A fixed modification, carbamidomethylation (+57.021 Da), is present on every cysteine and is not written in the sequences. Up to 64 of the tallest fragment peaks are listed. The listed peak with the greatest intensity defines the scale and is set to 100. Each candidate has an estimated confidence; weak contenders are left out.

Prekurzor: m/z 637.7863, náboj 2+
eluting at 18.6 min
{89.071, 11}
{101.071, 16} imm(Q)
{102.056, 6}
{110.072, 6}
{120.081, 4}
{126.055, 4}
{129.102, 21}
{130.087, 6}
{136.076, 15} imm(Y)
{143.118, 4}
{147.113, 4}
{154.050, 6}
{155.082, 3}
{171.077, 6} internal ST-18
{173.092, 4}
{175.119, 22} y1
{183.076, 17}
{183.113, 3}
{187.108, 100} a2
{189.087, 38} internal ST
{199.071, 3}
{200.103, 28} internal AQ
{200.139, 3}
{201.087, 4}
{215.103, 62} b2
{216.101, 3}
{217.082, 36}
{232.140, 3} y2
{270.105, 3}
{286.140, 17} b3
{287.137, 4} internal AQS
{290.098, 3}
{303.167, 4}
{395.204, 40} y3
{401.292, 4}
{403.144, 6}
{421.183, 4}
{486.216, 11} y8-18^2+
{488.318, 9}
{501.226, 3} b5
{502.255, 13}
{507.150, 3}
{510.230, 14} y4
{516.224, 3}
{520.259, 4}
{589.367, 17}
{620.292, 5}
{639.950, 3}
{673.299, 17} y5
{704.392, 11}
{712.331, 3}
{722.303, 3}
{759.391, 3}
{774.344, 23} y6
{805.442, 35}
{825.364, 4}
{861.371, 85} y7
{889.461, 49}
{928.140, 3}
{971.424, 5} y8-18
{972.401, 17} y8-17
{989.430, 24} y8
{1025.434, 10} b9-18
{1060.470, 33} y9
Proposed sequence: DVAQSTYDYGR
Certainty: 99%
PTMs: none
Elemental formula: C54H79N15O21
Theoretical neutral mass: 1273.5575 Da
Intensity explained: 63%
Backbone bonds with an ion: 9 of 10
Source protein: SEC14 domain and spectrin repeat-containing protein 1 (SESTD1, Q86VW0)
Protein positions: 546-556
Organism: Homo sapiens
Precursor neutral mass: 1273.558 Da
Order not fixed by the main ion series: D1-V2

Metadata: The sample is from Homo sapiens. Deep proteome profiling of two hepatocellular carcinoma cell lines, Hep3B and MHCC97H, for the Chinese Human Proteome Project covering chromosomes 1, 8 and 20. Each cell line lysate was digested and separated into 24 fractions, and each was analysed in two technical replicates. Conditions of this sample: run type: fraction series; strain: Hep3B; material: cells; health: hepatocellular carcinoma; method: Q Exactive, data-dependent LC-MS/MS; fraction: fraction 17. For these spectra the fragmentation method was HCD.